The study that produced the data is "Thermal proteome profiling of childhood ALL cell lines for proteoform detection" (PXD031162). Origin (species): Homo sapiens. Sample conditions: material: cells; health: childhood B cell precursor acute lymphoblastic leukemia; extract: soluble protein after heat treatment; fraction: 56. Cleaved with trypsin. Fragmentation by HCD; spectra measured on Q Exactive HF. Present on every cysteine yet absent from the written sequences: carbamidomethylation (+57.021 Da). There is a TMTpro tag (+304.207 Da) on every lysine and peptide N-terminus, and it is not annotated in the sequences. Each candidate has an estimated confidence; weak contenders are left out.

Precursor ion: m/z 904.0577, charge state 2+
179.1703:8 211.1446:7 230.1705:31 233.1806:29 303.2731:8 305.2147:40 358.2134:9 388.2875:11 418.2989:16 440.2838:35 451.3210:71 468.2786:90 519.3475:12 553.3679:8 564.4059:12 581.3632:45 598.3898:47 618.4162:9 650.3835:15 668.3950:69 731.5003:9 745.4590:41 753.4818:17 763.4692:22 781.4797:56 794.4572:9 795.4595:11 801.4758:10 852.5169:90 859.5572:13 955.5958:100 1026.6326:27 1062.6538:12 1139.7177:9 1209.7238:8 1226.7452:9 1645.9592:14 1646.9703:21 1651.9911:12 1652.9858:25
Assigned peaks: 955.5958 -> y5, 852.5169 -> b5, 468.2786 -> b1, 451.3210 -> y1, 668.3950 -> b3, 781.4797 -> b4, 598.3898 -> y2, 581.3632 -> b2, 745.4590 -> y3, 305.2147 -> whole tag, 440.2838 -> a1, 1026.6326 -> y6, 763.4692 -> b4-18, 753.4818 -> a4, 650.3835 -> b3-18, 1062.6538 -> b7, 1139.7177 -> y7, 358.2134 -> internal PLF, 1226.7452 -> y8, 1209.7238 -> b8, 553.3679 -> a2, 211.1446 -> internal PL
Interpretation: YLSLAPLFFK
Confidence: firm, 99%
Molecular formula: C78[13C]14H141N13[15N]4O19; Calculated mass: 1806.0941 Da; Precursor error: +3.7 ppm; Intensity explained: 76%; Cleavages seen: 8 of 9; Protein's organism: Homo sapiens; Residues whose order the peaks leave open: P6-L7